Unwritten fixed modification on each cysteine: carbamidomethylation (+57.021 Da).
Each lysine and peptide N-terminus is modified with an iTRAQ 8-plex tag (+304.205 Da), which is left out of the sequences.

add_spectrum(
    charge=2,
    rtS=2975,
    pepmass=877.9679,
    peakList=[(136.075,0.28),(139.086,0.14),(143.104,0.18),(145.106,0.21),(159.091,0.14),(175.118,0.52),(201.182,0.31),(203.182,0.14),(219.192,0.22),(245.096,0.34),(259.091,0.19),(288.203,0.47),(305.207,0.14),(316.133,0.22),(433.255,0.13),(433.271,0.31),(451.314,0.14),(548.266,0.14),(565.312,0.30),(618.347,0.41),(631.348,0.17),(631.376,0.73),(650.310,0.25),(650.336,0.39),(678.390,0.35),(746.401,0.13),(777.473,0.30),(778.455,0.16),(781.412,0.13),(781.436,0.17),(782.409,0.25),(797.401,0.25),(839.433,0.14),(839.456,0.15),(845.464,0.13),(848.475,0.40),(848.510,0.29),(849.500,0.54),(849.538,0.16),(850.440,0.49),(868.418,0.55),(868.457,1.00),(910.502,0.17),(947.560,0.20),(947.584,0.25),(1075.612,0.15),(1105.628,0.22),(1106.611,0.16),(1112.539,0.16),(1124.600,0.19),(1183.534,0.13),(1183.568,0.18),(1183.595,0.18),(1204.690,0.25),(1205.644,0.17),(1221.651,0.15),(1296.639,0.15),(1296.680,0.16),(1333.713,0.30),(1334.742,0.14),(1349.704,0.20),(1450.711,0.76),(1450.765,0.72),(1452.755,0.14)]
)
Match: TEDFIVDTLELR
Estimated confidence: near certain
Mods: only the fixed ones | Formula: C71[13C]7H127N18[15N]O26 | Calculated mass: 1753.9405 Da | Precursor error: -11.0 ppm | Matched intensity: 19% | Protein match: HRDC domain-containing protein (EXOSC10, A0ABI8AKH4) | Location: 335-346 | Order taken from the database: E2-D3, T8-E10
What each peak is: 175.118 y(1) | 288.203 y(2) | 631.376 y(5) | 650.336 b(3) | 746.401 y(6) | 797.401 b(4) | 845.464 y(7) | 1105.628 y(9) | 1124.600 b(7) | 1349.704 y(11)

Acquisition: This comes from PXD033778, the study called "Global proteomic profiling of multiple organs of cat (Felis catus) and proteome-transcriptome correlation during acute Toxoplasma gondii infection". The sample was taken from Felis catus. Experimental condition: time: 7 days post-infection. The enzyme used for digestion was trypsin. The experiment used TripleTOF 5600 as its mass spectrometer.